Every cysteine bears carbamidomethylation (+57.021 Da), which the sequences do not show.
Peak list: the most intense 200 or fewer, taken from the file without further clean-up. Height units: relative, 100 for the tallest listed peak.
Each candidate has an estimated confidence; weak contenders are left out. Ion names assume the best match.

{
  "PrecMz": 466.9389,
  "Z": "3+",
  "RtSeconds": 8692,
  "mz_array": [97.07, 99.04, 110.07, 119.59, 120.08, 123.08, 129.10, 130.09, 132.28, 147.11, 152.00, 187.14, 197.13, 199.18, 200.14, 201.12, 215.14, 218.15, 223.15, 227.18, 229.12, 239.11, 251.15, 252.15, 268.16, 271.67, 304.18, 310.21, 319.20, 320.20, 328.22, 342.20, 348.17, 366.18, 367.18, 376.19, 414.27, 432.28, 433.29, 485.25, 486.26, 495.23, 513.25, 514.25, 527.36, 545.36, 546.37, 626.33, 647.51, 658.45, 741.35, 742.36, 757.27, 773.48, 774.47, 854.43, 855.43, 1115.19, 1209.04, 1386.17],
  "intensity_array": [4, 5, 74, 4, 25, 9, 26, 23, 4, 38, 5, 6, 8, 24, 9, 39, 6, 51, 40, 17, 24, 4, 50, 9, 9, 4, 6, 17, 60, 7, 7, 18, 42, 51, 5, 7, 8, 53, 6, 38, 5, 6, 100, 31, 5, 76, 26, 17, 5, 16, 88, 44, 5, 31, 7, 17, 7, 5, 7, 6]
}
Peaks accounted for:
immonium H	110.07
immonium F	120.08
y1-18	129.10
y1-17	130.09
y1	147.11
int IT-28	187.14
int IT-18	197.13
int IL-28	199.18
y2-18	200.14
y2-17	201.12
int IT	215.14
y2	218.15
a2	223.15
int IL	227.18
int LD	229.12
b2	251.15
b2 iso1	252.15
int LIT-18	310.21
y3	319.20
y3 iso1	320.20
int LIT	328.22
int LDI	342.20
b3-18	348.17
b3	366.18
b3 iso1	367.18
int LDF	376.19
y4-18	414.27
y4	432.28
y4 iso1	433.29
a4	485.25
a4 iso1	486.26
b4-18	495.23
b4	513.25
b4 iso1	514.25
y5-18	527.36
y5	545.36
y5 iso1	546.37
b5	626.33
y6	658.45
b6	741.35
b6 iso1	742.36
y7	773.48
b7	854.43
b7 iso1	855.43
Proposed peptides:
1. HLDFLDILITAK (medium)
2. HLDFLDILLTAK (very low)
These differ only by I and L, which have the same mass.

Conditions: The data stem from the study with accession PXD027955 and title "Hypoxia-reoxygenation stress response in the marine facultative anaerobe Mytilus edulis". organism=Mytilus edulis. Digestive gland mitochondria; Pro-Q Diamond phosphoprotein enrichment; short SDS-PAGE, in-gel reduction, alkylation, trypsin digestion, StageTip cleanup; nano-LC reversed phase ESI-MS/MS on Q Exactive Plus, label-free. The sample: material: digestive gland mitochondria; extract: phosphoprotein enrichment; treatment: normoxic control. Cleavage enzyme: trypsin.